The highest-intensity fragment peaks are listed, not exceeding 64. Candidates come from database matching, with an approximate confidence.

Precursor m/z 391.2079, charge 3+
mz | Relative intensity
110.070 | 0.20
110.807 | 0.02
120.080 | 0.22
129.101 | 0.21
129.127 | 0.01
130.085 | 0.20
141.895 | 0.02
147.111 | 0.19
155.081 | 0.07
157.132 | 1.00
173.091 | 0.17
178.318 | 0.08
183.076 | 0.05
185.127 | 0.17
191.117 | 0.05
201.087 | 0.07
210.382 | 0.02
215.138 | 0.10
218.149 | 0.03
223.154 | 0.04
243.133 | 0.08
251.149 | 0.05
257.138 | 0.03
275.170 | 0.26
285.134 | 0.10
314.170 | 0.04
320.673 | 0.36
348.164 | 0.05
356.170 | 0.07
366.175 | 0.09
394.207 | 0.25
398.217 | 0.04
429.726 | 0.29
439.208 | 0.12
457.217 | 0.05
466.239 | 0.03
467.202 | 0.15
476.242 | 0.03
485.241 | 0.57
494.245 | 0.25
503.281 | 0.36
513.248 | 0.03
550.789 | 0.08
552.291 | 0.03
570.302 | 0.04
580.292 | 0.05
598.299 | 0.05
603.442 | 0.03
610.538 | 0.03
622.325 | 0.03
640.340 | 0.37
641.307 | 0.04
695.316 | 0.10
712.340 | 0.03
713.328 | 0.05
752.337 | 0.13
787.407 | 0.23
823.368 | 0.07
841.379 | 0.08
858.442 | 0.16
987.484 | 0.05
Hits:
  ALEAFHLDGAK, probability 99%
Monoisotopic mass: 1170.6033 Da
Bond coverage: 9 of 10
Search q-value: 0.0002
From protein: glycine hydroxymethyltransferase (FGENESH: predicted gene_10.321, A0A0K3CKY5)
Fragment assignments:
ion	m/z
H immonium	110.070
F immonium	120.080
y1-H2O	129.101
y1-NH3	130.085
y1	147.111
a2	157.132
int(EA-CO)	173.091
int(EA-H2O)	183.076
b2	185.127
int(EA)	201.087
int(LE-CO)	215.138
y2	218.149
int(HL-CO)	223.154
int(LE)	243.133
int(HL)	251.149
int(FH-CO)	257.138
y3	275.170
int(FH)	285.134
b3	314.170
y6++	320.673
int(AFH)	356.170
int(HLD)	366.175
y7++	394.207
int(FHL)	398.217
y8++	429.726
y9-H2O++	485.241
y9++	494.245
y5	503.281
y10++	550.789
y6-H2O	622.325
y6	640.340
y7	787.407
y8	858.442
y9	987.484

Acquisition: Species in the dataset: Yarrowia lipolytica and Rhodotorula toruloides. Sample conditions: strain: IFO0880; material: cells; method: label-free data-dependent acquisition, Orbitrap Fusion Lumos. Digestion protease: trypsin. Method used for fragmentation: HCD.